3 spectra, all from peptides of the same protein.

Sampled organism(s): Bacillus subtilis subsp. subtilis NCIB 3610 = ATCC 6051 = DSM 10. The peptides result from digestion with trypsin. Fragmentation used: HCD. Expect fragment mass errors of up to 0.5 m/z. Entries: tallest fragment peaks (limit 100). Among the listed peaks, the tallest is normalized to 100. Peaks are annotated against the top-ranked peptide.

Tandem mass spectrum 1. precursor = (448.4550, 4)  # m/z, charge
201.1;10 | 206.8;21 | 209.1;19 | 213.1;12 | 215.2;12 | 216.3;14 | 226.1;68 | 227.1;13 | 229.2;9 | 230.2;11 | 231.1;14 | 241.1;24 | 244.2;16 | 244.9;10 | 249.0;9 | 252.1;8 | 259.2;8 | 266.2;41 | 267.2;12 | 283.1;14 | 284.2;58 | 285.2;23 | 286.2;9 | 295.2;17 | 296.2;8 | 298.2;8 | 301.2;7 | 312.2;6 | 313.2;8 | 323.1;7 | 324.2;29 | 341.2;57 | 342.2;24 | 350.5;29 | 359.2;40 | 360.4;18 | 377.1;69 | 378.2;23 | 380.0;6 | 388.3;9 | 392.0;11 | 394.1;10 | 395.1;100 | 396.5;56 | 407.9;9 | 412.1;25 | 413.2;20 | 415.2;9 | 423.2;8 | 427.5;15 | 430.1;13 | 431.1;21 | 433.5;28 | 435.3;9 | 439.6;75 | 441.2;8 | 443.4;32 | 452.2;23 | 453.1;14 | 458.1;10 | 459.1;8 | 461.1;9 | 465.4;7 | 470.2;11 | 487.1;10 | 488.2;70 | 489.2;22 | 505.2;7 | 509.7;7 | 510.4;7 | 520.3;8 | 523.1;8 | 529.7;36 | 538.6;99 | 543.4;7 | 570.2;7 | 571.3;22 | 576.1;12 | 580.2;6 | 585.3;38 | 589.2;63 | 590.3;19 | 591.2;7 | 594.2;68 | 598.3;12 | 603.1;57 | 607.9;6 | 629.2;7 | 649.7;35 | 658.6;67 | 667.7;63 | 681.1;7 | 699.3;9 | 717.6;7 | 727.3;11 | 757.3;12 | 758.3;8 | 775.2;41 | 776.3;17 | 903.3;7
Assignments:
m/z 284.2: y(2)
m/z 431.1: y(3)
m/z 488.2: y(4)
m/z 589.2: y(5)
m/z 775.2: y(6)
m/z 903.3: y(7)
m/z 452.2: y(7)++
m/z 509.7: y(8)++
m/z 538.6: y(9)++
m/z 603.1: y(10)++
m/z 667.7: y(11)++
m/z 244.2: b(2)
m/z 458.1: b(4)
m/z 266.2: y(2)-H2O
m/z 470.2: y(4)-H2O
m/z 757.3: y(6)-H2O
m/z 441.2: b(4)-NH3
m/z 570.2: b(5)-NH3
m/z 359.2: b(3) or y(9)+++
m/z 489.2: y(4) M+1
m/z 590.3: y(5) M+1
m/z 776.3: y(6) M+1
Sequences that fit:
- ENDVEEGDKWTGFHK [0.99]

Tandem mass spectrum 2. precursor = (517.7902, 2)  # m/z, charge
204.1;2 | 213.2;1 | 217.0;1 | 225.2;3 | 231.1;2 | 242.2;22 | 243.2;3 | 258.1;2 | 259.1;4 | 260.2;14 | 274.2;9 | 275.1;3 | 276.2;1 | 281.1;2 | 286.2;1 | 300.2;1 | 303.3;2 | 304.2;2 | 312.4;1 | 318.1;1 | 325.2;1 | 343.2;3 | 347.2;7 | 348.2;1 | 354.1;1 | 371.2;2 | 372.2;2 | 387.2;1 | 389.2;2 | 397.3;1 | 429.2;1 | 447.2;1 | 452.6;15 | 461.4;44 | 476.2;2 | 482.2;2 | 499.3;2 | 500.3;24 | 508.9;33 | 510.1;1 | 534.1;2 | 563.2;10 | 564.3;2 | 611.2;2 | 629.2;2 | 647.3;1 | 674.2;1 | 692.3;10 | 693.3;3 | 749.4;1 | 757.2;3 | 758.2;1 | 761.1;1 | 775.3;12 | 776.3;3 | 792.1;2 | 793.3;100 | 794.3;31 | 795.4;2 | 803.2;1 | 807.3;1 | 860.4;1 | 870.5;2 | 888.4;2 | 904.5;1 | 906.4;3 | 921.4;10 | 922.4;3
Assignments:
m/z 260.2: y(2)
m/z 347.2: y(3)
m/z 476.2: y(4)
m/z 563.2: y(5)
m/z 692.3: y(6)
m/z 793.3: y(7)
m/z 921.4: y(8)
m/z 461.4: y(8)++
m/z 242.2: b(2)
m/z 343.2: b(3)
m/z 775.3: b(7)
m/z 225.2: b(2)-NH3
m/z 757.2: b(7)-H2O
m/z 508.9: prec-H2O++
m/z 564.3: y(5) M+1
m/z 693.3: y(6) M+1
m/z 758.2: b(7)-H2O M+1
m/z 794.3: y(7) M+1
m/z 922.4: y(8) M+1
Sequences that fit:
- IKTESESLK [0.99]

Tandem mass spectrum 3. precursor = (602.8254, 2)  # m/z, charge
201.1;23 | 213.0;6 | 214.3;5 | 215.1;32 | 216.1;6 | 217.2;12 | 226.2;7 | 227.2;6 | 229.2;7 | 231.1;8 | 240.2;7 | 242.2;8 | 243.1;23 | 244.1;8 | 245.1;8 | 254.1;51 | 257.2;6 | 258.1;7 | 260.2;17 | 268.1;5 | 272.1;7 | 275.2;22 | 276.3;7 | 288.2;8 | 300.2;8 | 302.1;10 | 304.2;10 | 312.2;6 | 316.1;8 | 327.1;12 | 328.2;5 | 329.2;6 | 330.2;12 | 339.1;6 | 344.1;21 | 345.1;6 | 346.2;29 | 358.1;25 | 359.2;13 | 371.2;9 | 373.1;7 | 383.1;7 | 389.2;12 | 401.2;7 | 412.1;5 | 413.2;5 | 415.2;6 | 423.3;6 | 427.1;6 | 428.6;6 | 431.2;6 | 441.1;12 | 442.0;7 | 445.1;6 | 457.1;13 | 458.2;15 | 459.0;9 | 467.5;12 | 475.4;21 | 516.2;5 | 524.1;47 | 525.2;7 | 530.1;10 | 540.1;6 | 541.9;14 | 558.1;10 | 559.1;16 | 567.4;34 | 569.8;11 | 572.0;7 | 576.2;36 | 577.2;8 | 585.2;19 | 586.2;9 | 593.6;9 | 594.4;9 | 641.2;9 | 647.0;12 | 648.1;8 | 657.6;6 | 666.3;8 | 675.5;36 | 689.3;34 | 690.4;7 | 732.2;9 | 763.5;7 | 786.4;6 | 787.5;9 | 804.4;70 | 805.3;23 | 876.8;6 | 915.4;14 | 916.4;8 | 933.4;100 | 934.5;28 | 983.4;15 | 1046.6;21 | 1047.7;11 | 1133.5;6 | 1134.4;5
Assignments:
m/z 275.2: y(2)
m/z 346.2: y(3)
m/z 576.2: y(5)
m/z 689.3: y(6)
m/z 804.4: y(7)
m/z 933.4: y(8)
m/z 467.5: y(8)++
m/z 1046.6: y(9)
m/z 524.1: y(9)++
m/z 1133.5: y(10)
m/z 567.4: y(10)++
m/z 272.1: b(3)
m/z 401.2: b(4)
m/z 516.2: b(5)
m/z 257.2: y(2)-H2O
m/z 258.1: y(2)-NH3
m/z 329.2: y(3)-NH3
m/z 786.4: y(7)-H2O
m/z 915.4: y(8)-H2O
m/z 254.1: b(3)-H2O
m/z 383.1: b(4)-H2O
m/z 373.1: a(4)
m/z 458.2: y(4)-NH3 or y(8)-H2O++
m/z 577.2: y(5) M+1
m/z 690.4: y(6) M+1
m/z 805.3: y(7) M+1
m/z 934.5: y(8) M+1
m/z 1047.7: y(9) M+1
Sequences that fit:
- ASLEDLTEAKK [0.99]

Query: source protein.
Iron uptake system component EfeM (efeM, P39596).

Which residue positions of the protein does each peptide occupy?
IKTESESLK (119-127), ASLEDLTEAKK (128-138), ENDVEEGDKWTGFHK (216-230).

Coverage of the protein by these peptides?
35 of 385 amino acid residues (9%).